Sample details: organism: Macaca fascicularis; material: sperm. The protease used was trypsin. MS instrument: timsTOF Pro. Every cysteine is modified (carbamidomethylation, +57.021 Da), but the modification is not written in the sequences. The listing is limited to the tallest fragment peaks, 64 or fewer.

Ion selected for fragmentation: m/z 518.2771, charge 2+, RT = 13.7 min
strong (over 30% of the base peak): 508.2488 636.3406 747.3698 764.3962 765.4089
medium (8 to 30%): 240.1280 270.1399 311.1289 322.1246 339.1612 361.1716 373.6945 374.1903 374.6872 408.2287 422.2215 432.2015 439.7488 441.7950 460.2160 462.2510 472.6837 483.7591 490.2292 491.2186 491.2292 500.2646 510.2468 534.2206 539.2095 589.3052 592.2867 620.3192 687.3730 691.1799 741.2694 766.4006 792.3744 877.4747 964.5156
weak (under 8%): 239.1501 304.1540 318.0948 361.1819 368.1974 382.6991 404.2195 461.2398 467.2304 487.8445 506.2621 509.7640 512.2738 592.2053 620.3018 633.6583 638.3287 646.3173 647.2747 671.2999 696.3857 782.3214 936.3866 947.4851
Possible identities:
1. ASLQKFGER, toss-up
2. ASIQKFGER, toss-up
The sequence fits with Ile and with Leu.
Neutral mass: 1034.540 Da
Fragment assignments under the best match: 304.1540 is y2; 361.1819 is y3; 373.6945 is y6-H2O++; 374.1903 is y6-NH3++; 382.6991 is y6++; 422.2215 is b8-H2O++; 490.2292 is y4-H2O; 491.2292 is y4-NH3; 508.2488 is y4; 509.7640 is p-NH3++; 636.3406 is y5; 747.3698 is y6-NH3; 764.3962 is y6; 877.4747 is y7; 947.4851 is y8-NH3; 964.5156 is y8